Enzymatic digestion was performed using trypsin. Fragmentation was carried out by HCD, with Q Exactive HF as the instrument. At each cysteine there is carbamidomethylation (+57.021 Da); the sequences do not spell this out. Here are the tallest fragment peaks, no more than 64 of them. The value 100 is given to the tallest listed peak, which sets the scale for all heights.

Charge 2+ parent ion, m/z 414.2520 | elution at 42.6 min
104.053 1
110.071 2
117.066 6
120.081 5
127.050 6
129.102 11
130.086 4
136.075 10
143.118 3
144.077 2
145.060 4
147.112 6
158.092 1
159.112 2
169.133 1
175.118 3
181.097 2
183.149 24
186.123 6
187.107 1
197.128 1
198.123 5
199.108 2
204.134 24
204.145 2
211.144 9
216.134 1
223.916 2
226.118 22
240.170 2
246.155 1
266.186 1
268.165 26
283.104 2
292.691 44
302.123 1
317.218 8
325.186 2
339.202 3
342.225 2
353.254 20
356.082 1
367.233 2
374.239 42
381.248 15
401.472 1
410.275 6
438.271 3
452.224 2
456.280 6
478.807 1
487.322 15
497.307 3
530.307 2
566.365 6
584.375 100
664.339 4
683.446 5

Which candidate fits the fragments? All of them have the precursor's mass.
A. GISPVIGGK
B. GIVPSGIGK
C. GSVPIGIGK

C
Matching the b and y ions to the spectrum gives 3 for A, 5 for B and 10 for C.

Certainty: 99%
Fragment matches: a2+ (117.066) | b2-H2O+ (127.050) | y1-H2O+ (129.102) | y1-NH3+ (130.086) | b2+ (145.060) | y1+ (147.112) | int(VP-CO) (169.133) | int(PI-CO) (183.149) | y2-H2O+ (186.123) | y2-NH3+ (187.107) | int(VP) (197.128) | y2+ (204.134) | int(PI) (211.144) | a3+ (216.134) | b3-H2O+ (226.118) | int(PIG) (268.165) | y6++ (292.691) | y3+ (317.218) | y7++ (342.225) | int(VPIG) (367.233) | y4+ (374.239) | int(PIGI) (381.248) | int(PIGIG) (438.271) | y5+ (487.322) | y6+ (584.375) | y7+ (683.446)